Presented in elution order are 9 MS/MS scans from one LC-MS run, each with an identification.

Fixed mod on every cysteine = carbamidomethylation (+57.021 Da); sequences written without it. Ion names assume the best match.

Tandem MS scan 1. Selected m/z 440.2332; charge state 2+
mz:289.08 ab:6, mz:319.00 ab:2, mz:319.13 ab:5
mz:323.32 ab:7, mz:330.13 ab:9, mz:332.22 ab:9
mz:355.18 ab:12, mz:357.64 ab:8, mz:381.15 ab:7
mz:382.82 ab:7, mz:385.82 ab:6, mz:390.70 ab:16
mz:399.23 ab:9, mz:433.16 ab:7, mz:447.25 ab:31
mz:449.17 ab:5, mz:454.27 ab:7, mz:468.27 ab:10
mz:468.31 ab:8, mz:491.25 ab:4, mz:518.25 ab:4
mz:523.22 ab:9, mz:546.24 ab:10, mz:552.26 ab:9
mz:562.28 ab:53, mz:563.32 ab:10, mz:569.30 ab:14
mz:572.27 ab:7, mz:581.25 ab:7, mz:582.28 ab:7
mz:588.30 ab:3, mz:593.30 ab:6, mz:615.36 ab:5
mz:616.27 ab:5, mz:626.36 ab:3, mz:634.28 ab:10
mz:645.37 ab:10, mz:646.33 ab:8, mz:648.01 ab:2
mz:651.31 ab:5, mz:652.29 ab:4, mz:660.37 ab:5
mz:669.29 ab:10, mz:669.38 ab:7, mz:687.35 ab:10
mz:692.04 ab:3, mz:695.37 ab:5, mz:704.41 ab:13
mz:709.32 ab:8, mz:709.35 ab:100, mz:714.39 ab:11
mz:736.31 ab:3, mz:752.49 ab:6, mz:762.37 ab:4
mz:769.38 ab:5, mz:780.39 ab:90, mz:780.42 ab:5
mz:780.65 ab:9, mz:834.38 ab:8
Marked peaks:
y3: 332.22
y4: 447.25
y5: 562.28
y6: 709.35
y6++: 355.18
y7: 780.39
y7++: 390.70
y7-H2O: 762.37
int(AFDD): 449.17
Top hit: VAFDDGKK [very strong]
Elemental formula: C39H62N10O13
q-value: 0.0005
Species: Caulobacter vibrioides
Measured neutral mass: 878.452 Da
Order not fixed by the main ion series: G6-K8

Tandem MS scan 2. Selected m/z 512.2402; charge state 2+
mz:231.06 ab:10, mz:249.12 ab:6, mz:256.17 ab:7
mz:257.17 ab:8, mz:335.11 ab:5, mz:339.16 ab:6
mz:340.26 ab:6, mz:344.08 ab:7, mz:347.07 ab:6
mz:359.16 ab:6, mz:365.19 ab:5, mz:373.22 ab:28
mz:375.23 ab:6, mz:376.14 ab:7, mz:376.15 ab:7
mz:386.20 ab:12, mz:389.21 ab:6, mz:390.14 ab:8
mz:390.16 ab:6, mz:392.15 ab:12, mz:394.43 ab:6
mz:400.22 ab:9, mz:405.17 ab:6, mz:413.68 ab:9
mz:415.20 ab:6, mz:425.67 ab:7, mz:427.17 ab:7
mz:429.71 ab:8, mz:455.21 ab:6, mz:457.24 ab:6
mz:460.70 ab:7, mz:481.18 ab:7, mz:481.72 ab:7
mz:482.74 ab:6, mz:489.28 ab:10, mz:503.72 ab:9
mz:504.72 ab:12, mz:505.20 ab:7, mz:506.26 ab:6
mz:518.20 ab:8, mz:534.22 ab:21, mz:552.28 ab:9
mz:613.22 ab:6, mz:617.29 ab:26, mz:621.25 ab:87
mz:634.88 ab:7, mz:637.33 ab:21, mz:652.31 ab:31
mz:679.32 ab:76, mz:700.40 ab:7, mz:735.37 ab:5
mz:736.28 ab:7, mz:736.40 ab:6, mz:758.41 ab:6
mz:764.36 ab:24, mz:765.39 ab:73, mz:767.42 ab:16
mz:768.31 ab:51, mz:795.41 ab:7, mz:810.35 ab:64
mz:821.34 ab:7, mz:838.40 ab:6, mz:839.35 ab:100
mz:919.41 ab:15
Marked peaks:
y5: 621.25
y6: 768.31
y7: 839.35
b3: 256.17
y7-H2O: 821.34
Top hit: ALAFSDEDR [very strong]
Elemental formula: C43H66N12O17
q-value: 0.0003
Species: Caulobacter vibrioides
Measured neutral mass: 1022.466 Da
Order not fixed by the main ion series: A1-L2, S5-R9

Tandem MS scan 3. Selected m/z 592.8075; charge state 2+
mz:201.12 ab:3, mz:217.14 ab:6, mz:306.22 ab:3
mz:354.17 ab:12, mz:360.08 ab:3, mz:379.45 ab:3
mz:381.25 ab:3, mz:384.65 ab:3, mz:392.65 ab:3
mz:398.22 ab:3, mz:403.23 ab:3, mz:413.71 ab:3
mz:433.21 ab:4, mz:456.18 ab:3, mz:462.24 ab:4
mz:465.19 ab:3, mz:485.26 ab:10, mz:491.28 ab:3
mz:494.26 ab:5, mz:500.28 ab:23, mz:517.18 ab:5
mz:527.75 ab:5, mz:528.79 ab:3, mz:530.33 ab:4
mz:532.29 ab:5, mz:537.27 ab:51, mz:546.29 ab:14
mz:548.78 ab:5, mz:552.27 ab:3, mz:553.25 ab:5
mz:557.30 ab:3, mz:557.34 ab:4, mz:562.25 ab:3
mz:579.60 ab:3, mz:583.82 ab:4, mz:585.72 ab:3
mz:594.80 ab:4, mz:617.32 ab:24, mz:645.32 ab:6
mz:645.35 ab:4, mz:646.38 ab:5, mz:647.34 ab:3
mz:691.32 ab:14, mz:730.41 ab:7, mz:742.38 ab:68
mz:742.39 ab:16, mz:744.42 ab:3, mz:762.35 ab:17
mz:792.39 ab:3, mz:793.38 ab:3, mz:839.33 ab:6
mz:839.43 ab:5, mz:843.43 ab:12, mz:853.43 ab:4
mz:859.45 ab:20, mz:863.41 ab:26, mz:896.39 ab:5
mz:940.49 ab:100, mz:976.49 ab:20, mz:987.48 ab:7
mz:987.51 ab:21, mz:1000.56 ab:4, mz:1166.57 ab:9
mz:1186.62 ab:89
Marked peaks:
y3: 403.23
y5: 645.32
y6: 742.38
y7: 843.43
y8: 940.49
y7-NH3++: 413.71
y9-NH3++: 527.75
a2: 217.14
Top hit: LMPTPNQLDR [very strong]
Elemental formula: C50H85N15O16S
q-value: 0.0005
Species: Caulobacter vibrioides
Measured neutral mass: 1183.600 Da
Order not fixed by the main ion series: L1-M2, N6-Q7, L8-R10

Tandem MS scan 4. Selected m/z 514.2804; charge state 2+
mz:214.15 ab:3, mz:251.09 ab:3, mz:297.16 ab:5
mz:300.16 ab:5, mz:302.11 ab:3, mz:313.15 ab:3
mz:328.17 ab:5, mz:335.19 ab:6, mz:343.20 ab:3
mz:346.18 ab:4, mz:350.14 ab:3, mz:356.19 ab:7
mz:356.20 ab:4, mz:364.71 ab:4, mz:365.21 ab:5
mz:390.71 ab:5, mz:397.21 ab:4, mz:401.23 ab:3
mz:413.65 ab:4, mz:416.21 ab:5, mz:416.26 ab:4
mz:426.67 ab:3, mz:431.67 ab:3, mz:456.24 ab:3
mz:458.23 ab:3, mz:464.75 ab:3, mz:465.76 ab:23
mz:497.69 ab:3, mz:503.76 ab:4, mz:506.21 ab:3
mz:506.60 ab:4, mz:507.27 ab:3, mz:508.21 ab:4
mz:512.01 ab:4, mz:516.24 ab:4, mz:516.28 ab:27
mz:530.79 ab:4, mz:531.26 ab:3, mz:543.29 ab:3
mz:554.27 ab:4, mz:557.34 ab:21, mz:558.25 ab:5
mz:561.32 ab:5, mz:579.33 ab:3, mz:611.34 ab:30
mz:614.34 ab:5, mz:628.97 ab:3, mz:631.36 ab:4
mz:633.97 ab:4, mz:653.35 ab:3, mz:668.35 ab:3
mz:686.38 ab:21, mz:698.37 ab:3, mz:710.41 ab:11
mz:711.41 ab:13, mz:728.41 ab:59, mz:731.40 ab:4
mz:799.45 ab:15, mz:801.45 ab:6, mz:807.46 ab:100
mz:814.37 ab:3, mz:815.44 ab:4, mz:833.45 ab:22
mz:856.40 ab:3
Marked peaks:
y5: 631.36
y6: 728.41
y6++: 364.71
y7: 799.45
b3: 300.16
b4: 397.21
y4-NH3: 543.29
y5-NH3: 614.34
y6-NH3++: 356.19
Top hit: EVAPAQWVK [strong]
Elemental formula: C48H74N12O13
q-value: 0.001
Species: Caulobacter vibrioides
Measured neutral mass: 1026.546 Da
Order not fixed by the main ion series: E1-V2, A5-K9

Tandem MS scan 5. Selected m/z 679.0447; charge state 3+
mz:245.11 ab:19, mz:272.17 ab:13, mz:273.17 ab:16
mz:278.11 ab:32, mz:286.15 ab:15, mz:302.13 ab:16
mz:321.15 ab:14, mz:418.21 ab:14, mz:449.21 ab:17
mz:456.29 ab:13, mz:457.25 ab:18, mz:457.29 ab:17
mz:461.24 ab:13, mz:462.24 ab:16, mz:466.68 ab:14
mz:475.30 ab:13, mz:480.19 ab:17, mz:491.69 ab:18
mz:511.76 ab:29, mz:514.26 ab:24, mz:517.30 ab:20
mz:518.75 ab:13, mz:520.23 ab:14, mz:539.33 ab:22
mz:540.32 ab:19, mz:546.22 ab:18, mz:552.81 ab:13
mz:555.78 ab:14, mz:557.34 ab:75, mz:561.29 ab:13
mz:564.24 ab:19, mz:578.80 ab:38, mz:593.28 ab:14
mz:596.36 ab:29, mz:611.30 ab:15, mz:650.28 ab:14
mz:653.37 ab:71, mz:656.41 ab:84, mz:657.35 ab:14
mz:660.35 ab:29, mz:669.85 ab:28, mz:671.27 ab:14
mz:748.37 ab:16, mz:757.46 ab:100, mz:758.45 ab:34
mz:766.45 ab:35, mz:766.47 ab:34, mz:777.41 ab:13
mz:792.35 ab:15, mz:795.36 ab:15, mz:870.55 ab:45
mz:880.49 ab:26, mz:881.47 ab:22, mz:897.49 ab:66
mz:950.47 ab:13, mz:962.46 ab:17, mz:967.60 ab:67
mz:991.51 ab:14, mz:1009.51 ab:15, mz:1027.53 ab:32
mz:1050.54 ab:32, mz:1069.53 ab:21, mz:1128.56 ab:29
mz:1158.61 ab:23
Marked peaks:
y4: 456.29
y5: 557.34
y6: 656.41
y7: 757.46
y8: 870.55
y9: 967.60
y5-H2O: 539.33
y5-NH3: 540.32
b8-NH3: 950.47
Top hit: IKDQFYATTPITVTPAIR [strong]
Elemental formula: C94H151N23O27
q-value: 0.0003
Species: Caulobacter vibrioides
Measured neutral mass: 2034.112 Da
Order not fixed by the main ion series: I1-T9, P15-R18
Likely co-fragmented peptide: YGGALMLGGVPAPR/2 at m/z 679.87, with b5 462.24, b6 593.28, y6 596.36, y7 653.37

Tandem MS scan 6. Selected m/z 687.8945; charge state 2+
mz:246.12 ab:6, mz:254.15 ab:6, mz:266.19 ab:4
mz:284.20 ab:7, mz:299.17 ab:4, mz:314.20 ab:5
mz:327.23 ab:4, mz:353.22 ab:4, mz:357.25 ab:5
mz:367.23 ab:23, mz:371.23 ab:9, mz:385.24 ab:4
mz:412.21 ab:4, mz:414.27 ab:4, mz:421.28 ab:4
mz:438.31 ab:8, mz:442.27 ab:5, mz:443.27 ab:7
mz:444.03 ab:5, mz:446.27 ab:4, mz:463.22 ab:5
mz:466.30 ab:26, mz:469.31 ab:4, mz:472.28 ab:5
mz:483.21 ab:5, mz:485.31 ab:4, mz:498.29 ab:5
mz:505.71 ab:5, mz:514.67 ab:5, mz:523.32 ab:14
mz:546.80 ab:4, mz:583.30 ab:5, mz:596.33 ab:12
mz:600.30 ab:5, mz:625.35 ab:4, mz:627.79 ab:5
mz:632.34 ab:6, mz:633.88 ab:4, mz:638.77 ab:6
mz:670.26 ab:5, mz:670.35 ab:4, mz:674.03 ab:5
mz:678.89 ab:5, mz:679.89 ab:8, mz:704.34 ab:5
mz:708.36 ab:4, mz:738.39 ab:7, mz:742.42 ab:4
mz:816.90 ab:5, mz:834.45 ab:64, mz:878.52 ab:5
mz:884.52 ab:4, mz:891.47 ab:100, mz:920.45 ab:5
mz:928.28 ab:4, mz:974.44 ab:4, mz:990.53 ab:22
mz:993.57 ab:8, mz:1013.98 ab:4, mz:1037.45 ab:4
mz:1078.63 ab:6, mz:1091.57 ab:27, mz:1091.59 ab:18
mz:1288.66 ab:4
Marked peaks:
y4: 446.27
y8: 834.45
y9: 891.47
y10: 990.53
y11: 1091.59
b3: 284.20
b4: 385.24
b3-H2O: 266.19
b4-H2O: 367.23
b5-H2O: 466.30
b6-H2O: 523.32
parent-H2O++: 678.89
Top hit: IAVTVGPGSFTGLR [strong]
Elemental formula: C62H103N17O18
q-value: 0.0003
Species: Caulobacter vibrioides
Measured neutral mass: 1373.774 Da
Order not fixed by the main ion series: I1-V3, P7-F10, T11-R14

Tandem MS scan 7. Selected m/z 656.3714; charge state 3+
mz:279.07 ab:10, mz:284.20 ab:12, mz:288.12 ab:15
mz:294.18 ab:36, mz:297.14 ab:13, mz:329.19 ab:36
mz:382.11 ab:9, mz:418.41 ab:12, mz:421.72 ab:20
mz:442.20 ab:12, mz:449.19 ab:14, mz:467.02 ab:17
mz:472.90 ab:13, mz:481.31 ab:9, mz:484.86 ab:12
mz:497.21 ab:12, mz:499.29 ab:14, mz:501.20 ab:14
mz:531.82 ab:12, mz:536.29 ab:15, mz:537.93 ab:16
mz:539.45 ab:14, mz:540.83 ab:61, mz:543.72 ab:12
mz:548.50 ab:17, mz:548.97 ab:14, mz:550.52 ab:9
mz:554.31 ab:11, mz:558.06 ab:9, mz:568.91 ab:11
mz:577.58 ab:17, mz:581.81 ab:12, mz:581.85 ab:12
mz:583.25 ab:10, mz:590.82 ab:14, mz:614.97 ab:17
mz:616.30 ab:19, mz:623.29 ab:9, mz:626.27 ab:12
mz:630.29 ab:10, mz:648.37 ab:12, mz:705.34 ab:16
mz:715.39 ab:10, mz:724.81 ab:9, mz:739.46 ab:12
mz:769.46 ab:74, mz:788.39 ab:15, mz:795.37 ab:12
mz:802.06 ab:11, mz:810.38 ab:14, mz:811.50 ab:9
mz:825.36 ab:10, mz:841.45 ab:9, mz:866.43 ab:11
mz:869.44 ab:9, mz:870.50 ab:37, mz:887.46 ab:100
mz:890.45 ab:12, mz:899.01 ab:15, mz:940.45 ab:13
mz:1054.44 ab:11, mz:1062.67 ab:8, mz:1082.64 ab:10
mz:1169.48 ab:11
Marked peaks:
y7: 769.46
y8: 870.50
y10++: 540.83
b3: 288.12
b8: 788.39
b9: 887.46
y10-H2O++: 531.82
y11-NH3++: 581.85
b12-H2O++: 590.82
Top hit: TADGKPAFVPLTLPGEVVR [strong]
Elemental formula: C90H147N23O26
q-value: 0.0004
Species: Caulobacter vibrioides
Measured neutral mass: 1966.092 Da
Order not fixed by the main ion series: T1-D3, G4-F8, P10-L11, L13-R19

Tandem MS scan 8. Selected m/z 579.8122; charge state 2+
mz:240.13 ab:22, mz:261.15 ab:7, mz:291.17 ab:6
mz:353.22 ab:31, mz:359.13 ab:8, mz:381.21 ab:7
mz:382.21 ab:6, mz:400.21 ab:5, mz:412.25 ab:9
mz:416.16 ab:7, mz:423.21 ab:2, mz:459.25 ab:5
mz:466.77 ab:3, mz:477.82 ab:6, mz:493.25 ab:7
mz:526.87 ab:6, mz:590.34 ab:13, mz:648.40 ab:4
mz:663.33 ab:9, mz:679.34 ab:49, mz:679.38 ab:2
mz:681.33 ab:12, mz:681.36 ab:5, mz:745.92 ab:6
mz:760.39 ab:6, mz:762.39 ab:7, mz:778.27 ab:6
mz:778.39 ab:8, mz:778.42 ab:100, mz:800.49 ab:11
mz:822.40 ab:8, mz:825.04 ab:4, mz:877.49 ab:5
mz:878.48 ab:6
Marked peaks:
y3: 291.17
y5: 493.25
y7: 679.34
y8: 778.42
y9: 877.49
b4: 381.21
y8-H2O: 760.39
a4: 353.22
Top hit: (-17.03)-QVAVVVSAMSGK [strong]
Elemental formula: C50H87N13O16S
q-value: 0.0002
Species: Caulobacter vibrioides
Measured neutral mass: 1157.610 Da
Order not fixed by the main ion series: Q1-A3, V6-S7, A8-M9, S10-K12

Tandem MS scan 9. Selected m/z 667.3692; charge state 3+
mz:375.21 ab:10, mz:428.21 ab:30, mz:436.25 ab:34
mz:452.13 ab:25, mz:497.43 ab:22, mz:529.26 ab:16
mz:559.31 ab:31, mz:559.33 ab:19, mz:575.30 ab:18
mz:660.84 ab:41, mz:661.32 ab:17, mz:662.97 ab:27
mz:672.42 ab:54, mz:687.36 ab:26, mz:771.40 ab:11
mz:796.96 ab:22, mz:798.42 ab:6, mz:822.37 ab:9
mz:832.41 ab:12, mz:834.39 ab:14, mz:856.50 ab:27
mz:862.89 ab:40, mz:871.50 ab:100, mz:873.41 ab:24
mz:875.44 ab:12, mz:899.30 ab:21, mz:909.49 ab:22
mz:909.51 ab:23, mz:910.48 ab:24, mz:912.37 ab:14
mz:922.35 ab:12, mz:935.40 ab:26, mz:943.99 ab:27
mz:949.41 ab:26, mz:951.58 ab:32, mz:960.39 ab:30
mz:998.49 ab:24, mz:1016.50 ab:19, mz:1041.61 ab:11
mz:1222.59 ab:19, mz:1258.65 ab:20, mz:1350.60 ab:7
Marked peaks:
y5: 559.33
y6: 672.42
y8: 871.50
y8++: 436.25
y10: 1041.61
y18++: 943.99
b10: 1016.50
b10-H2O: 998.49
int(QAID): 428.21
int(PIYEGT): 661.32
Top hit: IAPIYEGTNGIQAIDLVGR [strong]
Elemental formula: C89H146N24O28
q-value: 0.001
Species: Caulobacter vibrioides
Measured neutral mass: 1999.086 Da
Order not fixed by the main ion series: A2-N9, Q12-A13, D15-R19

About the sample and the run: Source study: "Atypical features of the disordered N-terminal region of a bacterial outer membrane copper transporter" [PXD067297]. Derived from Caulobacter vibrioides NA1000. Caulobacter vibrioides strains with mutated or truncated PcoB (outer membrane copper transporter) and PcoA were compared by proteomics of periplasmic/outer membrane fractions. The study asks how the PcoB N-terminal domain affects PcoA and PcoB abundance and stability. Recorded for this sample: strain: NA1000; medium: PYE. Protein digestion was performed with trypsin. What were the spectra measured on? timsTOF Pro.